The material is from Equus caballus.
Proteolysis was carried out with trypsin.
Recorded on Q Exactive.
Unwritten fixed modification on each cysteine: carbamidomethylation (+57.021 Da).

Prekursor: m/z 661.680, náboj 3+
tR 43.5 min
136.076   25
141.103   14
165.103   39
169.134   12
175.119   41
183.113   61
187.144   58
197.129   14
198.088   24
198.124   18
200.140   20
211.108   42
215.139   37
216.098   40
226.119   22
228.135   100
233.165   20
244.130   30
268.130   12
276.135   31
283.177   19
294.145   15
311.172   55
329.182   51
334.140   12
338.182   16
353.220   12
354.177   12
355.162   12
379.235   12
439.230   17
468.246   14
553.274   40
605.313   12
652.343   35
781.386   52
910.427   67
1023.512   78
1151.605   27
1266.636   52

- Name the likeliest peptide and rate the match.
  LNTLFQDKLEEVNTYR, near certain, 99%

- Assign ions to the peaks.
  immonium Y 136.076 | y1 175.119 | TL-CO internal 187.144 | TL-H2O internal 197.129 | NT-H2O internal 198.088 | a2 200.140 | b2-NH3 211.108 | TL internal 215.139 | NT internal 216.098 | b2 228.135 | DK internal 244.130 | FQ internal 276.135 | b3-H2O 311.172 | b3 329.182 | y2 338.182 | y3 439.230 | y4 553.274 | y5 652.343 | y6 781.386 | y7 910.427 | y8 1023.512 | y9 1151.605 | y10 1266.636

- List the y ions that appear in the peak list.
  y1, y2, y3, y4, y5, y6, y7, y8, y9 and y10.

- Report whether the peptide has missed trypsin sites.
  The enzyme failed to cut after K8, giving a count of 1.

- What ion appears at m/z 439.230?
  For m/z 439.230, the assignment is y3: the last 3 residues (TYR), charge 1+.

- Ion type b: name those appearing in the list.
  b2 and b3.